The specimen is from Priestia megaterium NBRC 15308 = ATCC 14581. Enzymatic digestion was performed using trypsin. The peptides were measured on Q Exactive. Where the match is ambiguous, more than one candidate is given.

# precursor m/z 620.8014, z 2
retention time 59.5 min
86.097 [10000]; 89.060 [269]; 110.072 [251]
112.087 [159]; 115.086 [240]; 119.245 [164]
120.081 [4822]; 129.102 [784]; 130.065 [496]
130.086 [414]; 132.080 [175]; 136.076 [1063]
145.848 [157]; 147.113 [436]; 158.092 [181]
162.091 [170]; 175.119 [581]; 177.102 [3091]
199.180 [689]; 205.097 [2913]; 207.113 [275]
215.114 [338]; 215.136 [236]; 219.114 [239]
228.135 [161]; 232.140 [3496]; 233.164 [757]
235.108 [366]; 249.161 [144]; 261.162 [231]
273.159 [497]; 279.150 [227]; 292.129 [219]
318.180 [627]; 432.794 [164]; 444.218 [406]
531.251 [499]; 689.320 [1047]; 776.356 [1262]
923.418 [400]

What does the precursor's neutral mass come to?
The neutral mass is 1239.588 Da, from (m/z − 1.00728) × 2.

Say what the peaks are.
mz,ion
86.097,L/I immonium
120.081,F immonium
232.140,y2
177.102,a2
205.097,b2
776.356,y8
689.320,y7
233.164,FI-CO internal
318.180,b3
175.119,y1
531.251,y5
444.218,y4
923.418,y9
235.108,FS internal
215.114,y2-NH3
207.113,FS-CO internal
261.162,FI internal
292.129,FSG internal
158.092,y1-NH3
112.087,R-NH3 immonium

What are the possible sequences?
GFIFSGTSPDGR - confident, 99%